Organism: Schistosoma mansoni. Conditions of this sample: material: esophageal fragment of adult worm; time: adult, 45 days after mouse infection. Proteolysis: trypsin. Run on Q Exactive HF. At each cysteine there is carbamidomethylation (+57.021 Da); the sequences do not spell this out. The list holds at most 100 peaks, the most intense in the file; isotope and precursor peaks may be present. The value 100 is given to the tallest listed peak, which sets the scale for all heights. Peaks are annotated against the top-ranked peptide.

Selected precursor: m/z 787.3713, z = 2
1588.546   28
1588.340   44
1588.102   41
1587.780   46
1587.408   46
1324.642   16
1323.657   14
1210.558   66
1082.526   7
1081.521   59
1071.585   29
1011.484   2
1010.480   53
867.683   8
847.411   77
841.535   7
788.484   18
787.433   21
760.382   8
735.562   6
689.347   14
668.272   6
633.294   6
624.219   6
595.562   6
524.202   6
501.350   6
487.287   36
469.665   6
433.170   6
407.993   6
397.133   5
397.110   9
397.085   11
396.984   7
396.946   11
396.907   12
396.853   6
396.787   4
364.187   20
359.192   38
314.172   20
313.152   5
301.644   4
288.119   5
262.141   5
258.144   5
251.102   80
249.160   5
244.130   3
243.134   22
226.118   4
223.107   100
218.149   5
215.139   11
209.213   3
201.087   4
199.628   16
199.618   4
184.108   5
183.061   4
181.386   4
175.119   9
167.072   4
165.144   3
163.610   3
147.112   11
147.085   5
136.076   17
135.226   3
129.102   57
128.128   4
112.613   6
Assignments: 147.112 is y1 | 262.141 is y2 | 359.192 is y3 | 487.287 is y4 | 689.347 is y6 | 760.382 is y7 | 847.411 is y8 | 1010.480 is y9 | 1081.521 is y10 | 1210.558 is y11 | 251.102 is b2 | 364.187 is b3 | 129.102 is y1-H2O | 244.130 is y2-H2O | 223.107 is a2 | 201.087 is int(EA) | 215.139 is int(IE-CO) | 243.134 is int(IE) | 314.172 is int(IEA) | 136.076 is Y immonium | 1011.484 is y9 isotope | 1082.526 is y10 isotope
First choice: SYIEAYSASDKPDK
Match confidence: 99%
PTMs: none
Calculated monoisotopic mass: 1572.7308 Da
Error: -1.7 ppm
Share of listed intensity explained: 56%
Bond coverage: 11 of 13
Precursor neutral mass: 1572.728 Da
Order not fixed by the main ion series: S1-Y2, S9-D10